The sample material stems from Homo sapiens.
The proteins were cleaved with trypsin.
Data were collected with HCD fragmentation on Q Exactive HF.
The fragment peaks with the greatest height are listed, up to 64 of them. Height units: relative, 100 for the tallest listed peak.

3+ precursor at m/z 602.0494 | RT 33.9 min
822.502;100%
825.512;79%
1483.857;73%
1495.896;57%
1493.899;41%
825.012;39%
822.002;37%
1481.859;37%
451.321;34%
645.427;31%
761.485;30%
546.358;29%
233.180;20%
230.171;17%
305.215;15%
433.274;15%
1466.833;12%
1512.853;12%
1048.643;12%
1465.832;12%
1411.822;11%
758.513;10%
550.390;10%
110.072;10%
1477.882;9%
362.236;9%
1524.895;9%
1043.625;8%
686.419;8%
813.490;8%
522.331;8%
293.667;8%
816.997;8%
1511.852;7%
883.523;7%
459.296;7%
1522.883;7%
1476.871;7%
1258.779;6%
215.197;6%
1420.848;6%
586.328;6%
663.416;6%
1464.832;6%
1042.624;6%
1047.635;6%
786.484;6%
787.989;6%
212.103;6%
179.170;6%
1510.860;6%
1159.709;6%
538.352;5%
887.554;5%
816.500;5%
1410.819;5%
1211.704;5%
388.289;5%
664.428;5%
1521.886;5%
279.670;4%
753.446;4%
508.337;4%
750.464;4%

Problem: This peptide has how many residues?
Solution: It contains 11 residues.

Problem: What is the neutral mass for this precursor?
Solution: 1803.126 Da, calculated as (m/z − 1.00728) × 3.

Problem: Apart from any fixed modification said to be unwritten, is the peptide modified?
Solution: Modified: yes (a TMTpro tag on the N-terminus and a TMTpro tag on K11).

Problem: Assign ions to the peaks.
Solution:
  451.32 y1
  645.43 b4
  761.49 y4
  546.36 b3
  305.22 cleaved tag
  433.27 b2
  758.51 b5
  550.39 y2
  362.24 b1
  522.33 b7 2+
  459.30 y5 2+
  1258.78 y8
  1159.71 y7
  887.55 b6
  664.43 y3

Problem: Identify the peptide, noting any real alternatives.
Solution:
1. (tmtpro)-GAIVIERPNVK(tmtpro) (prob. 99%)

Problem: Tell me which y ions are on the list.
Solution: y1, y2, y3, y4, y5, y7 and y8.

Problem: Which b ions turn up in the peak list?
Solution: b1, b2, b3, b4, b5, b6 and b7.

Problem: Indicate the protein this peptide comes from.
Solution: Vacuolar protein sorting-associated protein 4B (VPS4B, O75351), residues 122 to 132.

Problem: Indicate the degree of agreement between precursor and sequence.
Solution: Since the calculated m/z is 602.0482, the error works out to +2.0 ppm.